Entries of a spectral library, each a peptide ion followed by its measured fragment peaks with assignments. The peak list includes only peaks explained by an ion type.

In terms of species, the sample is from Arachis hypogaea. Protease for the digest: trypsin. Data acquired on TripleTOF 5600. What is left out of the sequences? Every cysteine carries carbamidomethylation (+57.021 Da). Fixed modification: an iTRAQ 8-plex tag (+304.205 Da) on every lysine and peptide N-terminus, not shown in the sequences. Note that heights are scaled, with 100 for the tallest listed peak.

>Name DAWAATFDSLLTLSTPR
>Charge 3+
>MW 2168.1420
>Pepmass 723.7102
Product m/z   Intensity  annotation
===================================
    573.331         100          y5
    491.279          92          b2
    460.259          78          y4
    819.432          77          b5
    175.120          75          y1
    987.572          72          y9
    649.351          65          a3
    674.383          65          y6
    787.473          59          y7
    748.401          41          b4
    920.466          41          b6
    305.214          41 cleaved tag
    373.225          35          y3
   1251.613          31      b9-H2O
Estimated confidence: 0.99

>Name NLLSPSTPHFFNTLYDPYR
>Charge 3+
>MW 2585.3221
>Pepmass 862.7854
Product m/z   Intensity  annotation
===================================
    435.237         100          y3
    419.258          35          b1
    645.418          22          b3
    532.344          19          b2
    732.455          18          b4
   1188.555          12          y9
    418.214          11      y3-NH3
    714.451          10      b4-H2O
   1251.695          10          b9
   1041.484          10          y8
    927.442           9          y7
    504.335           9          a2
   1335.656           7         y10
    999.579           6      b7-H2O
    550.262           6          y4
    321.162           6      y2-NH3
    713.318           5          y5
   1017.590           5          b7
    409.183           5 internal-FFN
    785.368           5      y12 2+
    916.525           5          b6
    617.429           4          a3
   1223.701           4          a9
Estimated confidence: 0.99

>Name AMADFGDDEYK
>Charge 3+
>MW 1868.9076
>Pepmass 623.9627
Product m/z   Intensity  annotation
===================================
    451.317         100          y1
    376.249          95          b1
    693.349          94          b4
    614.380          46          y2
    507.289          33          b2
    578.322          28          b3
    479.296          12          a2
    840.430           8          b5
    897.437           7          b6
   1012.464           7          b7
   1256.532           6          b9
    743.431           6          y3
   1127.495           5          b8
Estimated confidence: 0.99